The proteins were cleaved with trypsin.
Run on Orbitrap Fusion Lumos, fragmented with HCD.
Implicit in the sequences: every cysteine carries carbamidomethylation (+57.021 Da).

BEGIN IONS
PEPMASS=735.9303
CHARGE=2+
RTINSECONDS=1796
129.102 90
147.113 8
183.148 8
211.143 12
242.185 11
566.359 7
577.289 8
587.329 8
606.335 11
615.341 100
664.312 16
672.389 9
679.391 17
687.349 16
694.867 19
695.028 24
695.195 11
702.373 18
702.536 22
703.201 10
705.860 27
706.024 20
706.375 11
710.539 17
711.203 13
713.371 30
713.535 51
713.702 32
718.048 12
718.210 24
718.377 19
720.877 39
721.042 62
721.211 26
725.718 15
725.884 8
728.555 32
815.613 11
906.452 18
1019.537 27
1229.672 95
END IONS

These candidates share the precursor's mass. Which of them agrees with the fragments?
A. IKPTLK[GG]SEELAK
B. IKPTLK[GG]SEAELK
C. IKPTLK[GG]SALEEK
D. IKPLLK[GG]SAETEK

Chosen: D (IKPLLK[GG]SAETEK).

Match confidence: 0.99
Matched peaks:
y1-H2O: 129.102
y1: 147.113
b2: 242.185
y10-H2O++: 606.335
y10++: 615.341
y6: 664.312
y11++: 679.391
y7: 906.452
y8: 1019.537
y10: 1229.672